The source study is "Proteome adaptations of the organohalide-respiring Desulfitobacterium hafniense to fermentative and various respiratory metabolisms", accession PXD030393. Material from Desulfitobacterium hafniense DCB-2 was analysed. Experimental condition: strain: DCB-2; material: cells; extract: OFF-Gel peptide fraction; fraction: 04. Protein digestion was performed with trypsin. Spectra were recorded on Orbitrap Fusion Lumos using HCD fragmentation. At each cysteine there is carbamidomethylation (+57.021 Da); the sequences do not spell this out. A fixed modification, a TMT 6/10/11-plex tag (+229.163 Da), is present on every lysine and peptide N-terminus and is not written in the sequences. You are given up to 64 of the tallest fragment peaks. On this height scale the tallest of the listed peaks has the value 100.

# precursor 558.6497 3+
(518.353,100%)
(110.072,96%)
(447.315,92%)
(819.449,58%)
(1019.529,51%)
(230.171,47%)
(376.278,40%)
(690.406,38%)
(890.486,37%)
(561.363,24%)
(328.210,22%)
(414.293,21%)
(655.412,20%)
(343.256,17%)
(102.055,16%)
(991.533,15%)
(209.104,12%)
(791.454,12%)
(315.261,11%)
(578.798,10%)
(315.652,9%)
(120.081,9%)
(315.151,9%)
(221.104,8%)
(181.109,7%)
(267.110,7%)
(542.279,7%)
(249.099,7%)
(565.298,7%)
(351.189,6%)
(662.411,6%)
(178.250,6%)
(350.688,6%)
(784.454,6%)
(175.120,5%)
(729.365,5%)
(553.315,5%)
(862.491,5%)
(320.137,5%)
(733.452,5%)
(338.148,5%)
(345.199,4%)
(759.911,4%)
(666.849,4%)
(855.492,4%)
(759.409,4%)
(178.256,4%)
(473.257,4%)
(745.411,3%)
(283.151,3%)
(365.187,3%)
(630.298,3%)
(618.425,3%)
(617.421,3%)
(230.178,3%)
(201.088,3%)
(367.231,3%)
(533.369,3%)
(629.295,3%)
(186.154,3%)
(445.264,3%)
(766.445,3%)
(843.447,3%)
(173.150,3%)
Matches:
- IAFEEAEHAAK (near certain, 99%)
Share of listed intensity explained: 85% | Bonds covered: 10 of 10 | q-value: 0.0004 | Protein's organism: Desulfitobacterium hafniense | Observed mass: 1672.927 Da | Stretches of unproven order: none
Fragment annotation:
102.055	imm(E)
110.072	imm(H)
120.081	imm(F)
181.109	internal HA-28
201.088	internal EA
209.104	internal HA
230.171	whole tag
249.099	internal EH-18
267.110	internal EH
315.261	a1
320.137	internal AEH-18
328.210	y4^2
338.148	internal AEH
343.256	b1
376.278	y1
414.293	b2
447.315	y2
518.353	y3
533.369	a3
561.363	b3
578.798	b8^2
655.412	y4
662.411	a4
690.406	b4
766.445	y5-18
784.454	y5
791.454	a5
819.449	b5
855.492	y6
862.491	a6
890.486	b6
991.533	a7
1019.529	b7